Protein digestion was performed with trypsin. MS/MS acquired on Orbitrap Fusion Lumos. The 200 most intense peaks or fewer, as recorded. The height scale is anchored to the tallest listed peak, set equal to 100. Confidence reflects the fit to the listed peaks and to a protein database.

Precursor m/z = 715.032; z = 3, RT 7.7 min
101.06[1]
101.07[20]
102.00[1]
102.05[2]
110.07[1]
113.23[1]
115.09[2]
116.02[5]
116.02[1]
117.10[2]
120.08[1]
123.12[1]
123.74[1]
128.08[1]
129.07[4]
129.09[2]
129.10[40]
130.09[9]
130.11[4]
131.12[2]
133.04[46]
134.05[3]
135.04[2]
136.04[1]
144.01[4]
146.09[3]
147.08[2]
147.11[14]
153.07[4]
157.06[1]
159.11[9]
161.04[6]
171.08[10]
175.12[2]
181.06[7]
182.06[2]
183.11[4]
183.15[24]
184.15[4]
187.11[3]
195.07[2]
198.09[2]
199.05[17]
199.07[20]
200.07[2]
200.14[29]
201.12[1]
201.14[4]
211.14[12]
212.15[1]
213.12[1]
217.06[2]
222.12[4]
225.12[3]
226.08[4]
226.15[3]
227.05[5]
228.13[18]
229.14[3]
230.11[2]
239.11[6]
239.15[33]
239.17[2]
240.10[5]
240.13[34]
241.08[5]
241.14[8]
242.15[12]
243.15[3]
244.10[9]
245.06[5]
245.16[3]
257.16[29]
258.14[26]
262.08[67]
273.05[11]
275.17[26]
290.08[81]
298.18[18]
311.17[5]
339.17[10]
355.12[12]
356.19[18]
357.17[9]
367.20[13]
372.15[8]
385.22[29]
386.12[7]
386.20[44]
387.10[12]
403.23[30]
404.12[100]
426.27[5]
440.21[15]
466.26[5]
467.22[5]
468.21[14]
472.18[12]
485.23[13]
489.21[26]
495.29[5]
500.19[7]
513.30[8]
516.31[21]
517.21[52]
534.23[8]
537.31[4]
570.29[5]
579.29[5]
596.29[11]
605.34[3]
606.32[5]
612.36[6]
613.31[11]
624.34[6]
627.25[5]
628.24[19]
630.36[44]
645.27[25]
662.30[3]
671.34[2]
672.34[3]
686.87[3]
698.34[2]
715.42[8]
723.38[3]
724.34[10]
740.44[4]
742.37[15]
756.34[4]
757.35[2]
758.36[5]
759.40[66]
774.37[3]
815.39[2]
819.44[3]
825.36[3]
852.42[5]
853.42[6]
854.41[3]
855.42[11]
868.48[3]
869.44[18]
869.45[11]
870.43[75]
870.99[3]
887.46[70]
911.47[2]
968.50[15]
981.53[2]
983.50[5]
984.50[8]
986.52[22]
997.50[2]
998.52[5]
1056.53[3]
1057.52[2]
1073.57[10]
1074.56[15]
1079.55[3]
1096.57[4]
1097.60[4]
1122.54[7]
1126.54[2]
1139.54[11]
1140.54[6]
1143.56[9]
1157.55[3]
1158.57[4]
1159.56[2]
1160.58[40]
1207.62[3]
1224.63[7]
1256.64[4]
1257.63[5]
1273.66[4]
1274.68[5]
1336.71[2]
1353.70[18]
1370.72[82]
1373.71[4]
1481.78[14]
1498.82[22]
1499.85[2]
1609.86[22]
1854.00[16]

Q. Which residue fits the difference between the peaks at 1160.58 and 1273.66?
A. Gap of 113.08 observed, consistent with residue mass 113.08 for leucine or isoleucine (L/I).

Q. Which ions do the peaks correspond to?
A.
- Q immonium, 101.07
- E immonium, 102.05
- y1-H2O, 129.10
- y1-NH3, 130.09
- y1-H2O iso1, 130.11
- a1, 133.04
- a1 iso1, 134.05
- y1, 147.11
- int SV-CO, 159.11
- int LS-H2O, 183.11
- int PL-CO, 183.15
- int PL-CO iso1, 184.15
- int SV, 187.11
- int NI-CO, 200.14
- int LS, 201.12
- int NI-CO iso1, 201.14
- int PL, 211.14
- int PL iso1, 212.15
- int KP, 226.15
- int NI, 228.13
- int NI iso1, 229.14
- int IQ, 242.15
- int IQ iso1, 243.15
- y2-H2O, 257.16
- y2-NH3, 258.14
- a2, 262.08
- y2, 275.17
- b2, 290.08
- int PLS, 298.18
- int NIQ, 356.19
- int QEN, 372.15
- y3-H2O, 385.22
- b3-H2O, 386.12
- y3-NH3, 386.20
- b3-NH3, 387.10
- y3, 403.23
- b3, 404.12
- int KPLS, 426.27
- int ENIQ, 485.23
- a4, 489.21
- y4, 516.31
- b4, 517.21
- b5-H2O, 627.25
- b5-NH3, 628.24
- y5, 630.36
- b5, 645.27
- y6-NH3, 742.37
- b6-NH3, 756.34
- y6, 759.40
- y7-H2O, 869.45
- y7-NH3, 870.43
- y7, 887.46
- b8, 983.50
- y8, 986.52
- y9-NH3, 1056.53
- b10-H2O, 1139.54
- b10-H2O iso1, 1140.54
- y10-NH3, 1143.56
- b10, 1157.55
- y10, 1160.58
- y11, 1273.66
- y12-NH3, 1353.70
- y12, 1370.72
- y13, 1498.82
- y14-NH3, 1609.86
- y16, 1854.00

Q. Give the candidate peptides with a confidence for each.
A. C(cam)ENIQKPLSSVQENIQQK
Est. probability: 99%

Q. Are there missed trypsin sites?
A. No, none.

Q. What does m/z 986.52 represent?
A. m/z 986.52 is due to y8, that is, the last 8 residues (VQENIQQK), charge 1+.